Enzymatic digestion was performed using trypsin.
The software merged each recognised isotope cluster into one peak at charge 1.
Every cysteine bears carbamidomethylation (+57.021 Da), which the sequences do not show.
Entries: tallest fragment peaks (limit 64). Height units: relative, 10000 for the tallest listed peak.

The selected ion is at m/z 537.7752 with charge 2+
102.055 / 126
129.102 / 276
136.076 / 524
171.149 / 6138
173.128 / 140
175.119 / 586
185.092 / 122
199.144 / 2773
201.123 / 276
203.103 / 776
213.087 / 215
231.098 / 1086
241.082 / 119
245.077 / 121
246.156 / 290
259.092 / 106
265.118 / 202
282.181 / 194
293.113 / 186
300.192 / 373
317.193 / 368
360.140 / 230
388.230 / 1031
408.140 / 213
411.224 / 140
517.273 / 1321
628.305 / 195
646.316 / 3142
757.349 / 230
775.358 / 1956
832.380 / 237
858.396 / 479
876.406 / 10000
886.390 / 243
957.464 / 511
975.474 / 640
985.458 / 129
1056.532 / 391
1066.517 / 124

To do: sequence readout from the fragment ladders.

The precursor ion (m/z 537.7752, charge 2+) has a neutral mass of 1073.536 Da.

Reading the y ions from the C-terminus, with water plus a proton (19.018) as the start:
y1 175.119: +156.101 = R
y2 246.156: +71.037 = A
y3 317.193: +71.037 = A
y4 388.230: +71.037 = A
y5 517.273: +129.043 = E
y6 646.316: +129.043 = E
y7 775.358: +129.042 = E
y8 876.406: +101.048 = T
y9 975.474: +99.068 = V
The gap from the last y ion to the whole peptide (MH+) is 99.07, which corresponds to V

b series | from N-terminus | start H+ (1.007):
b2 199.144: +198.137 = possibly V + V
b3 300.192: +101.048 = T

Matched to VVTEEEAAAR, 1073.535 Da calc.

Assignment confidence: 99%
Identified fragments:
  102.055 imm(E)
  171.149 a2
  173.128 int(VT-CO)
  175.119 y1
  199.144 b2
  201.123 int(VT)
  203.103 int(TE-CO)
  213.087 int(TE-H2O)
  231.098 int(TE)
  241.082 int(EE-H2O)
  246.156 y2
  259.092 int(EE)
  282.181 b3-H2O
  300.192 b3
  317.193 y3
  360.140 int(TEE)
  388.230 y4
  411.224 b4-H2O
  517.273 y5
  628.305 y6-H2O
  646.316 y6
  757.349 y7-H2O
  775.358 y7
  858.396 y8-H2O
  876.406 y8
  957.464 y9-H2O
  975.474 y9